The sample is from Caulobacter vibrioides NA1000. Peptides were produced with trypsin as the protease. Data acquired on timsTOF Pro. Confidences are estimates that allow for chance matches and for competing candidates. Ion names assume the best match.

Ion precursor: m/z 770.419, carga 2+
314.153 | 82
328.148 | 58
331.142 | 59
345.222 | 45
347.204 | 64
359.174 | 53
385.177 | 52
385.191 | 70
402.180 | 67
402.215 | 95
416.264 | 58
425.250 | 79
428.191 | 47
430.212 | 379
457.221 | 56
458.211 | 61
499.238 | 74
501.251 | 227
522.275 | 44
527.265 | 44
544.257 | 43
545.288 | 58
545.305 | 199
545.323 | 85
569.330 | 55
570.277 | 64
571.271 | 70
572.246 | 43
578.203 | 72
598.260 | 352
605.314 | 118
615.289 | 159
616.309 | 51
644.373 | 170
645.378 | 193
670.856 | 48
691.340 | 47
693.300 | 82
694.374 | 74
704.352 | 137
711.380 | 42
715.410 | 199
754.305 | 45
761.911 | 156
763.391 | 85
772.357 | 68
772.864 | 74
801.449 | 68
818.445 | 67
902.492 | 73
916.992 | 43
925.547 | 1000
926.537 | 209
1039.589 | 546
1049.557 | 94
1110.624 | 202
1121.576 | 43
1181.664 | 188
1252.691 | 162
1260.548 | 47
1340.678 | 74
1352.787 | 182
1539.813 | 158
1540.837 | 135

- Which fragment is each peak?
  y3 at 345.222, y4 at 416.264, y5 at 545.305, y6 at 644.373, y7 at 715.410, y9 at 925.547, y10 at 1039.589, y11 at 1110.624, y12 at 1181.664, y13 at 1252.691, b4 at 359.174, b5 at 430.212, b6 at 501.251, b7 at 615.289, b7-NH3 at 598.260, a5 at 402.215, prec-NH3(2+) at 761.911

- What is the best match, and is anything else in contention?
  #1 GMVAAANPLAVEAGLR (secure, 99%)

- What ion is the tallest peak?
  That peak, m/z 925.547, is y9: the last 9 residues (PLAVEAGLR), charge 1+.

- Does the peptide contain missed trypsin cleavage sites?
  None were missed.

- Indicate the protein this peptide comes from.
  Glutathione hydrolase proenzyme (CCNA_00565, A0A0H3C5S0), residues 46 to 61.